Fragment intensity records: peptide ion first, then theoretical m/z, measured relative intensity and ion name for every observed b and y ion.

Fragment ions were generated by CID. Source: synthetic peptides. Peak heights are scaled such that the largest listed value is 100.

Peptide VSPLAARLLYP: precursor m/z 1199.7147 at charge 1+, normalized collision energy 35
392.218,"1" y3
397.245,"1" b4
468.282,"1" b5
539.319,"1" b6
661.403,"1" y5
695.420,"14" b7
732.440,"2" y6
803.477,"2" y7
808.504,"5" b8
916.561,"1" y8
921.588,"17" b9
1013.614,"5" y9
1084.651,"100" b10
1100.646,"1" y10

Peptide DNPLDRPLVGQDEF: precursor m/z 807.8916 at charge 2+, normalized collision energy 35
295.129,"1" y2
327.130,"2" b3
410.156,"4" y3
440.214,"2" b4
538.214,"4" y4
555.241,"6" b5
595.236,"36" y5
603.317,"4" b11++
693.357,"63" y12++
694.304,"23" y6
711.342,"40" b6
725.352,"95" b13++
750.378,"7" y13++
904.441,"26" y8
921.479,"22" b8
1020.547,"100" b9
1060.542,"11" y9
1077.569,"4" b10
1175.569,"7" y10
1205.627,"11" b11
1288.653,"1" y11
1320.654,"4" b12
1385.706,"2" y12

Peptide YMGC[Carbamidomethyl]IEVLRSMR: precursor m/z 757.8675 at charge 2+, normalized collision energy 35
295.111,"33" b2
306.159,"9" y2
352.133,"23" b3
381.226,"33" y6++
393.191,"73" y3
445.747,"11" y7++
502.289,"25" y8++
512.163,"37" b4
549.293,"20" y4
582.305,"32" y9++
605.291,"42" b10++
610.816,"73" y10++
625.247,"29" b5
662.377,"21" y5
670.812,"23" b11++
676.336,"76" y11++
761.445,"5" y6
853.358,"22" b7
890.488,"30" y7
966.442,"19" b8
1003.572,"17" y8
1122.543,"46" b9
1163.602,"7" y9
1209.575,"19" b10
1220.624,"14" y10
1340.616,"100" b11
1351.664,"4" y11

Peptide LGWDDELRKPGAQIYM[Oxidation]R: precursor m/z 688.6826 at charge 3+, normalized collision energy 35
243.112,"1" y3++
322.154,"1" y2
357.192,"7" b3
399.202,"2" y6++
427.713,"1" y7++
472.219,"20" b4
476.239,"21" y8++
485.218,"11" y3
540.287,"7" y9++
557.288,"16" b9++
587.246,"15" b5
598.302,"13" y4
605.814,"12" b10++
618.338,"28" y10++
634.325,"11" b11++
674.880,"30" y11++
716.289,"5" b6
726.360,"9" y5
733.873,"8" b13++
739.401,"50" y12++
790.415,"15" b14++
796.914,"79" y13++
797.397,"79" y6
829.373,"3" b7
854.419,"100" y7
854.428,"100" y14++
945.464,"8" b16++
951.472,"28" y8
985.474,"13" b8
1079.567,"2" y9
1113.569,"23" b9
1210.621,"1" b10
1267.643,"1" b11
1338.680,"1" b12
1466.739,"1" b13

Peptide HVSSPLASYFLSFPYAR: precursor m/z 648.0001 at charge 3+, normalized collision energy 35
205.113,"1" y3++
237.135,"1" b2
246.156,"2" y2
311.171,"3" b6++
324.167,"1" b3
327.174,"2" y5++
346.690,"1" b7++
390.206,"2" b8++
409.219,"4" y3
411.199,"1" b4
427.232,"1" y7++
471.738,"11" b9++
500.766,"9" y8++
506.272,"100" y4
508.251,"2" b5
545.272,"41" b10++
582.298,"7" y9++
601.814,"91" b11++
621.336,"6" b6
625.814,"8" y10++
653.341,"8" y5
692.373,"8" b7
717.874,"1" y12++
718.864,"29" b13++
740.373,"65" y6
766.401,"1" y13++
767.390,"7" b14++
779.405,"8" b8
809.917,"2" y14++
853.433,"29" y15++
853.457,"29" y7
884.441,"8" b16++
902.967,"1" y16++
942.468,"21" b9
1000.525,"16" y8
1089.536,"14" b10
1163.588,"1" y9
1202.620,"1" b11
1250.620,"1" y10
1289.652,"1" b12
1436.721,"1" b13

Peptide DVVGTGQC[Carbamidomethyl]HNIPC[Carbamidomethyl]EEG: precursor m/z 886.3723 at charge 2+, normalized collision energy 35
314.171,"1" b3
334.124,"1" y3
371.193,"1" b4
472.240,"1" b5
478.201,"1" y8++
494.155,"2" y4
529.262,"1" b6
558.216,"1" y9++
591.208,"74" y5
591.272,"74" b11++
622.245,"2" y10++
639.798,"2" b12++
657.320,"3" b7
701.280,"3" y12++
704.292,"3" y6
729.790,"16" y13++
779.325,"43" y14++
784.335,"13" b14++
817.351,"1" b8
818.335,"2" y7
848.856,"15" b15++
954.410,"1" b9
955.394,"2" y8
1068.453,"2" b10
1115.424,"1" y9
1181.537,"100" b11
1243.483,"1" y10
1278.590,"1" b12
1300.505,"2" y11
1401.552,"1" y12
1438.620,"2" b13
1458.574,"1" y13
1557.642,"1" y14
1567.663,"1" b14

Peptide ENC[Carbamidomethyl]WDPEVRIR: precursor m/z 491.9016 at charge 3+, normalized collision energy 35
175.119,"1" y1
222.656,"1" y3++
244.093,"2" b2
272.190,"4" y4++
288.203,"1" y2
336.711,"2" y5++
385.238,"100" y6++
404.123,"2" b3
442.751,"92" y7++
535.791,"59" y8++
543.373,"1" y4
590.203,"1" b4
593.751,"1" b9++
615.806,"15" y9++
650.293,"1" b10++
672.415,"2" y5
672.828,"1" y10++
705.230,"8" b5
769.468,"1" y6
802.282,"1" b6
884.495,"1" y7
931.325,"1" b7
1070.574,"1" y8

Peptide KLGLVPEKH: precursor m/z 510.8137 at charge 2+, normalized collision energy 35
156.077,"35" y1
242.186,"5" b2
256.184,"1" b5++
284.172,"12" y2
299.208,"3" b3
304.710,"1" b6++
305.171,"1" y5++
369.231,"2" b7++
390.224,"4" y7++
412.292,"8" b4
413.214,"5" y3
433.279,"1" b8++
446.766,"11" y8++
511.360,"1" b5
608.413,"3" b6
609.336,"14" y5
722.420,"5" y6
737.456,"29" b7
779.441,"26" y7
865.551,"100" b8
892.525,"16" y8

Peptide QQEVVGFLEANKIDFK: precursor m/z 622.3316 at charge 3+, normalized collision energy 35
205.108,"1" y3++
257.124,"1" b2
261.650,"1" y4++
294.181,"45" y2
325.697,"1" y5++
382.719,"1" y6++
386.167,"1" b3
409.208,"2" y3
418.237,"2" y7++
482.759,"3" y8++
485.235,"1" b4
522.292,"3" y4
539.301,"13" y9++
584.304,"1" b5
641.325,"100" b6
641.346,"100" y11++
650.387,"1" y5
672.351,"1" b12++
690.880,"93" y12++
728.893,"1" b13++
740.414,"25" y13++
764.430,"3" y6
786.407,"16" b14++
788.394,"1" b7
804.935,"42" y14++
835.467,"3" y7
859.941,"3" b15++
868.965,"1" y15++
901.478,"1" b8
964.510,"3" y8
1030.520,"1" b9
1077.594,"1" y9
1101.557,"1" b10
1215.600,"1" b11
1281.684,"1" y11
1456.779,"1" b13

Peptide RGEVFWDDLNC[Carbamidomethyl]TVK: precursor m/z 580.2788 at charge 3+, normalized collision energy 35
214.130,"1" b2
246.181,"8" y2
254.133,"1" y4++
295.158,"6" b5++
311.155,"9" y5++
343.172,"4" b3
347.229,"12" y3
367.697,"10" y6++
388.198,"41" b6++
425.210,"22" y7++
442.241,"29" b4
445.711,"18" b7++
482.724,"23" y8++
503.225,"33" b8++
507.260,"34" y4
559.767,"97" b9++
575.763,"1" y9++
589.309,"93" b5
621.302,"100" y5
649.298,"5" y10++
696.804,"19" b11++
698.832,"1" y11++
734.387,"32" y6
763.353,"3" y12++
775.389,"32" b6
796.862,"72" b13++
849.413,"40" y7
890.416,"17" b7
964.440,"32" y8
1005.442,"27" b8
1118.526,"3" b9
1150.520,"3" y9
1232.569,"1" b10

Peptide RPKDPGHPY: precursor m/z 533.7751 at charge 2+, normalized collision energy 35
182.081,"1" y1
237.111,"1" y4++
249.145,"1" b4++
254.161,"2" b2
279.134,"45" y2
297.672,"1" b5++
382.256,"2" b3
394.712,"16" b7++
407.198,"1" y7++
416.193,"3" y3
443.238,"9" b8++
455.725,"2" y8++
473.214,"2" y4
497.283,"100" b4
570.267,"76" y5
594.336,"1" b5
651.357,"1" b6
685.294,"2" y6
788.416,"66" b7
813.389,"2" y7
910.442,"2" y8